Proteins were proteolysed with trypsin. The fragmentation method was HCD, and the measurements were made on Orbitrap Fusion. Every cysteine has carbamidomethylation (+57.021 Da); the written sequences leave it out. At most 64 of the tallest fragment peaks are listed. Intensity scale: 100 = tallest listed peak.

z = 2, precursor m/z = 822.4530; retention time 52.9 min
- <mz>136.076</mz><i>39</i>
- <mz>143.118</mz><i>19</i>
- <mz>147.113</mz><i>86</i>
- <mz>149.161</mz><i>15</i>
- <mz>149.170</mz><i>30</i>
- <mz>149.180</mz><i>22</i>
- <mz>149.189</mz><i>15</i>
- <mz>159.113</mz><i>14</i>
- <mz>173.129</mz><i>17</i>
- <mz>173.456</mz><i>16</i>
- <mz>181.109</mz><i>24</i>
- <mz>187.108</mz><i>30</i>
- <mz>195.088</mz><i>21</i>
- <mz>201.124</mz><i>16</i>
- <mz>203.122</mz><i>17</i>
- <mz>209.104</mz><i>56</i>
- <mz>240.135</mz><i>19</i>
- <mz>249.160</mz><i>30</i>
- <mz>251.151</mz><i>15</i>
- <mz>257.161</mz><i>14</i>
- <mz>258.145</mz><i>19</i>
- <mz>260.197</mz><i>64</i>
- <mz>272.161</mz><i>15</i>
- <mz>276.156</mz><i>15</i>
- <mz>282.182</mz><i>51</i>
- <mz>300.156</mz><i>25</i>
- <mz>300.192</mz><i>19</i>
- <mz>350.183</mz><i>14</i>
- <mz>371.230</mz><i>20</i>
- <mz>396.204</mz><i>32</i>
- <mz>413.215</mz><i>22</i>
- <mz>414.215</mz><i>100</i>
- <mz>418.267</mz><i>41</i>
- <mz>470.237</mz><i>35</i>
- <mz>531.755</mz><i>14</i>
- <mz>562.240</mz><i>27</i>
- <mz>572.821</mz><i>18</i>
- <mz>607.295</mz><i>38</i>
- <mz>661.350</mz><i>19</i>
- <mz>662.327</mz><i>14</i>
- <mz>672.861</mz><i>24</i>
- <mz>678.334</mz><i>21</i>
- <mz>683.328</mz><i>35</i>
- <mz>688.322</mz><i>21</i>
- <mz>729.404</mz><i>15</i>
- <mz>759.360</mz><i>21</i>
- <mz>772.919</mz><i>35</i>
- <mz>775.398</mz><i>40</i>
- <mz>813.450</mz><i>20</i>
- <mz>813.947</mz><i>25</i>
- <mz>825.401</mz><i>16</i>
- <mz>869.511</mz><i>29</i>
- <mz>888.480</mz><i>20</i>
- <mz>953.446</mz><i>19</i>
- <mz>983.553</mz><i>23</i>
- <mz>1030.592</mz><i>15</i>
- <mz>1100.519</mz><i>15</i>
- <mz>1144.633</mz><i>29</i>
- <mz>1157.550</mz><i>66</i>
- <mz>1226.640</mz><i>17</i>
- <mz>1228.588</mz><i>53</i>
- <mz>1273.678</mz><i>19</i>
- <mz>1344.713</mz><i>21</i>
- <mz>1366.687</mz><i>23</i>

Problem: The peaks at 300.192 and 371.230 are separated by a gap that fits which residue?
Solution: The observed gap, 71.038, agrees with the residue mass of alanine (A), 71.037.

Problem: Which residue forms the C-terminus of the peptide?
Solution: Lysine, symbol K.

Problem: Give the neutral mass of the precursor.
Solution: In daltons, 1642.891, from (m/z − 1.00728) × 2.

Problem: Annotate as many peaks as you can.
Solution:
ion	m/z
y1	147.113
y2	260.197
y4	418.267
y6	661.350
y7	775.398
y8	888.480
y9	1030.592
y10	1144.633
y10^2	572.821
y11	1273.678
y12	1344.713
y12^2	672.861
y13^2	729.404
y14^2	772.919
b2	187.108
b3	300.192
b4	371.230
b8	869.511
b9	983.553
b11	1226.640
b3-H2O	282.182
b13-H2O	1366.687
a2	159.113
parent-H2O^2	813.450
parent-NH3^2	813.947
int. SI-CO	173.129
int. SI	201.124
int. NK[Methyl]	257.161
int. SIA	272.161

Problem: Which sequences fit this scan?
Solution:
  VSIAENK[Methyl]INNEGTIK	very likely, 90%

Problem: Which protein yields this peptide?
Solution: Autotransporter beta-domain protein (HMPREF0397_1159, D5RD74), residues 554 to 568.

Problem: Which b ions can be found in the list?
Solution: b2, b3, b4, b8, b9 and b11.